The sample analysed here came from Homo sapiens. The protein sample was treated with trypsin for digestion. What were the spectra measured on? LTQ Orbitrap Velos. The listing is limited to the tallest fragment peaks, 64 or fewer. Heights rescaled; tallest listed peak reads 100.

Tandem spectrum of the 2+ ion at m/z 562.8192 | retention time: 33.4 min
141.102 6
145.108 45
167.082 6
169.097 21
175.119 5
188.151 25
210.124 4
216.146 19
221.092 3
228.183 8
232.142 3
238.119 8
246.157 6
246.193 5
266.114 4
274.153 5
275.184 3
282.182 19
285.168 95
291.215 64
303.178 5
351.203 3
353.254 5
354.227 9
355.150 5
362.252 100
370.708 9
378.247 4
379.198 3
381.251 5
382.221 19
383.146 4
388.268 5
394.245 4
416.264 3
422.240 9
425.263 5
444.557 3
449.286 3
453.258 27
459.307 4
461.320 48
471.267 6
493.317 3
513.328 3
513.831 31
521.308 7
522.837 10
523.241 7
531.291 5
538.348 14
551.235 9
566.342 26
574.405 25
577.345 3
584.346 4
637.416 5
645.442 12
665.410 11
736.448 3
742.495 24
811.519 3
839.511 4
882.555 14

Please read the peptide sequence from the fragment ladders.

The precursor's neutral mass is 1123.624 Da, given m/z 562.8192 and charge 2+.

For the y series, read from the C-terminus and start from water plus a proton (19.018):
y1 291.215: +272.197 = K(+144.10)
y2 362.252: +71.037 = A
y3 461.320: +99.068 = V
y4 574.405: +113.085 = L/I
y5 645.442: +71.037 = A
y6 742.495: +97.053 = P
Remainder from the last y ion to MH+: 382.14 = a gap, not read here

With a proton (1.007) as the starting point, the b ladder from the N-terminus reads:
b1 216.146: +215.139 = A with the terminal +144.10
b2 383.146: +167.000 = S(+79.97)
b4 551.235: +168.089 = a gap that fits A + P (order open)

The matching sequence is (itraq4)-AS(ph)PALVAK(itraq4), which has a calculated mass of 1123.625 Da. These steps cannot tell L from I.

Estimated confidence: 0.99
Assigned peaks: 141.102 [internal-PA-CO]; 145.108 [cleaved tag]; 169.097 [internal-PA]; 188.151 [a1]; 216.146 [b1]; 282.182 [internal-PAL]; 285.168 [b2-H3PO4]; 291.215 [y1]; 355.150 [a2]; 362.252 [y2]; 381.251 [internal-PALV]; 382.221 [b3-H3PO4]; 383.146 [b2]; 453.258 [b4-H3PO4]; 461.320 [y3]; 513.831 [prec-H3PO4²⁺]; 523.241 [a4]; 551.235 [b4]; 566.342 [b5-H3PO4]; 574.405 [y4]; 645.442 [y5]; 665.410 [b6-H3PO4]; 736.448 [b7-H3PO4]; 742.495 [y6]; 811.519 [y7-H3PO4]